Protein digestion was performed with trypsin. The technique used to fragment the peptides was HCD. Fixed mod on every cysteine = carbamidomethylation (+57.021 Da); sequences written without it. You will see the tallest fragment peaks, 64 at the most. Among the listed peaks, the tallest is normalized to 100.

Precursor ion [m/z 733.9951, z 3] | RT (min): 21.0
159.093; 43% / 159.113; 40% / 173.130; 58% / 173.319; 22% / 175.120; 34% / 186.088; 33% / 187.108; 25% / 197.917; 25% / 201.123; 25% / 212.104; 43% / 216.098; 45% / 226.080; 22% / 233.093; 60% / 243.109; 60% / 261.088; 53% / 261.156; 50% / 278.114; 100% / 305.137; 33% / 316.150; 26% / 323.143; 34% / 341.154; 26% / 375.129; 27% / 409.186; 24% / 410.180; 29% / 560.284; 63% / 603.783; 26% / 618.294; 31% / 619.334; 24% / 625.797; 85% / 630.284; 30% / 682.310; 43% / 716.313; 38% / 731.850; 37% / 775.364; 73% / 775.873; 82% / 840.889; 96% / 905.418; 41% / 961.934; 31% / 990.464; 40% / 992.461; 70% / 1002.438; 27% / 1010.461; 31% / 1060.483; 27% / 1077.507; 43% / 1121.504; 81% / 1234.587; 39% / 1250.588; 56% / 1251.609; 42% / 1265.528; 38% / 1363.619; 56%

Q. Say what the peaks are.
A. y7 = 905.418, y8 = 992.461, y9 = 1121.504, y10 = 1234.587, y11 = 1363.619, y11²⁺ = 682.310, y12²⁺ = 731.850, y13²⁺ = 775.364, y14²⁺ = 840.889, y16²⁺ = 961.934, b2 = 278.114, y5-H2O = 630.284, y17-NH3²⁺ = 1010.461, b2-NH3 = 261.088, b3-NH3 = 375.129, internal SVE = 316.150, y13²⁺ M+1 = 775.873

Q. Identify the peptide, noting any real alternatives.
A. YNNQMSVELESEKEENEK (very strong, 99%)

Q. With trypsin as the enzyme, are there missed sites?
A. Yes, 1; the enzyme did not cut after K13.

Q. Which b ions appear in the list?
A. b2.

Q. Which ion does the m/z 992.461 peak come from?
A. That peak, m/z 992.461, is y8: the last 8 residues (SEKEENEK), charge 1+.

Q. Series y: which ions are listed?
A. y7, y8, y9, y10, y11, y12, y13, y14 and y16.